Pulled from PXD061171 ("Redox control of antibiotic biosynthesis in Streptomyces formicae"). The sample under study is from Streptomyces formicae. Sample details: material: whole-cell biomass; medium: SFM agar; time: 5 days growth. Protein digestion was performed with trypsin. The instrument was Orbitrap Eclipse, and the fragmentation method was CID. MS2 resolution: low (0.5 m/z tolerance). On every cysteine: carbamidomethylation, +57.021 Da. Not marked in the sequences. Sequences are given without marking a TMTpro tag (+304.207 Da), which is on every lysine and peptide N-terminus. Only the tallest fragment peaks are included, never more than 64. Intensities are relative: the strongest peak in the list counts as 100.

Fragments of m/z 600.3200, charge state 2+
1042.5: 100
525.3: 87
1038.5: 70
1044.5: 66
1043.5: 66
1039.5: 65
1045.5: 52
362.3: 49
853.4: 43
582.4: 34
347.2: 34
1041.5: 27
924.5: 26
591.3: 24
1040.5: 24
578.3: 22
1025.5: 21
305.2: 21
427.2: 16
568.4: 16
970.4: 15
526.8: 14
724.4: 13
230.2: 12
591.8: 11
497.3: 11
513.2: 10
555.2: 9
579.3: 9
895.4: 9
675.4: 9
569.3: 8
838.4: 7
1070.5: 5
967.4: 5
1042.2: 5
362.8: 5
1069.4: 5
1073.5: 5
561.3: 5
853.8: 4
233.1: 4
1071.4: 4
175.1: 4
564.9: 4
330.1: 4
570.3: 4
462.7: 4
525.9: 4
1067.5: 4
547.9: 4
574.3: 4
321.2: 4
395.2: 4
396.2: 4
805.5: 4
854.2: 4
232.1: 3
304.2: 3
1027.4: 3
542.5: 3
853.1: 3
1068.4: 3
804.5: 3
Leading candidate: GYAQEATR - 0.99
Mods: only the fixed ones
Molecular formula: C45[13C]7H83N13[15N]2O17
Calculated mass: 1198.6267 Da
Taxon: Streptomyces formicae
Neutral mass: 1198.625 Da
Residues the ladder does not order: A3-Q4
Fragment annotation:
mz,ion
525.3,b2+
362.3,b1+
853.4,b5+
347.2,y3+
924.5,b6+
591.3,prec-H2O++
578.3,b3-H2O+
1025.5,b7+
568.4,a3+
724.4,b4+
497.3,a2+
579.3,b3-H2O+ 13C
675.4,y6+
838.4,y7+
175.1,y1+
330.1,y3-NH3+